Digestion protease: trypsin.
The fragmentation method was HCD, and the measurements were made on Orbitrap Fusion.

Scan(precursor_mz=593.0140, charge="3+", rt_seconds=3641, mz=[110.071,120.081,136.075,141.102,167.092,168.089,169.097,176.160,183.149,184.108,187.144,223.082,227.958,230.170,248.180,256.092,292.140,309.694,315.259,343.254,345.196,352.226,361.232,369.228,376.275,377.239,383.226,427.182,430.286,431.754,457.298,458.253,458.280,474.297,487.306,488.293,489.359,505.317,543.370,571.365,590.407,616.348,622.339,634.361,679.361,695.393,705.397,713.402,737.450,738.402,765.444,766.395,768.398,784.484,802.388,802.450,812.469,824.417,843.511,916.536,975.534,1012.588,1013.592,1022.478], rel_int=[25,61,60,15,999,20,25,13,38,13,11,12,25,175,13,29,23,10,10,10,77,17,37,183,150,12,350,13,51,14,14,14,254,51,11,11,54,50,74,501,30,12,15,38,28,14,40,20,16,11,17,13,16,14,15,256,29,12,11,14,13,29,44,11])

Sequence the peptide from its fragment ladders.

Precursor neutral mass is 1776.020 Da (m/z 593.0140, charge state 3+).

y series, C-terminal end first, starting from the mass of water plus a proton (19.018):
y1 376.275: +357.257 = K(+229.16)
y2 505.317: +129.042 = E
y3 634.361: +129.044 = E
y4 705.397: +71.036 = A
y5 802.450: +97.053 = P
y7 1012.588: +210.138 = a gap that could be L/I + P
From the last y ion up to MH+: 764.44 = a gap (residues unknown)

b ladder (N-terminus first), start = proton (1.007):
b1 345.196: +344.189 = D with the terminal +229.16
b2 458.280: +113.084 = L/I
b3 571.365: +113.085 = L/I
b4 765.444: +194.079 = H(+57.02)

These steps get as far as (tmt)-DLLH(cam)<gap 210.138>PAEEK(tmt), leaving the gaps open. Any L could be I.

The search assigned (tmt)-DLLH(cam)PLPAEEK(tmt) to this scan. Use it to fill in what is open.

The gap of 210.138 is PL, calculated 210.137.
The peptide's calculated mass is 1776.019 Da.

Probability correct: 0.90
What each peak is:
- 110.071: imm H
- 141.102: int. PA-CO
- 169.097: int. PA
- 230.170: tag ion
- 292.140: int. H(cam)P
- 345.196: b1
- 376.275: y1
- 383.226: b4++
- 427.182: int. PAEE
- 430.286: a2
- 431.754: b5++
- 458.280: b2
- 487.306: y2-H2O
- 488.293: b6++
- 505.317: y2
- 543.370: a3
- 571.365: b3
- 616.348: y3-H2O
- 634.361: y3
- 705.397: y4
- 737.450: a4
- 765.444: b4
- 802.450: y5
- 1012.588: y7